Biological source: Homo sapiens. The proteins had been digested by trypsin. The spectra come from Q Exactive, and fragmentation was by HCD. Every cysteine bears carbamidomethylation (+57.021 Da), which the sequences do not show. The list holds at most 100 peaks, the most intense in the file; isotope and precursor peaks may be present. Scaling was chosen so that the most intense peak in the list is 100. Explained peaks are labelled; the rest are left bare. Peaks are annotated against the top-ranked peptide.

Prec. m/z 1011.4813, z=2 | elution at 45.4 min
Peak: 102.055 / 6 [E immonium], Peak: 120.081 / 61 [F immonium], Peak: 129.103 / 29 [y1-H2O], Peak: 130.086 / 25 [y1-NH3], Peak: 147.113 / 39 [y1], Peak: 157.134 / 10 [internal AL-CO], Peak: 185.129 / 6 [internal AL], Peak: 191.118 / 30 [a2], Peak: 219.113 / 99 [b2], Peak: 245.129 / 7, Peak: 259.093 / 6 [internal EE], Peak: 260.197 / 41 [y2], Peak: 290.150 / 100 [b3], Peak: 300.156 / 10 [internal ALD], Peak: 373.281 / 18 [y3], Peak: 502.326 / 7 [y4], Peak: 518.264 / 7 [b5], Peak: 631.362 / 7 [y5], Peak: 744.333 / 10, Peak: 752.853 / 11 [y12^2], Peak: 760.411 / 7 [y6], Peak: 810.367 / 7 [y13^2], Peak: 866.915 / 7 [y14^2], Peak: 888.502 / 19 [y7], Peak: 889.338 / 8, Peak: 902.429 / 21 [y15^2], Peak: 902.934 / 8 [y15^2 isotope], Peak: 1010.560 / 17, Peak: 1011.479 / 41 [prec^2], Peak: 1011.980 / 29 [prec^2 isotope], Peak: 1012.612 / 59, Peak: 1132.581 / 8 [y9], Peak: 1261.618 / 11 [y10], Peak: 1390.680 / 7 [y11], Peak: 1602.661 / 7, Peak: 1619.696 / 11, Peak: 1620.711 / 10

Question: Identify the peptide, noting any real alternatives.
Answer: FAALDNEEEDKEEEIIK [secure, 99%]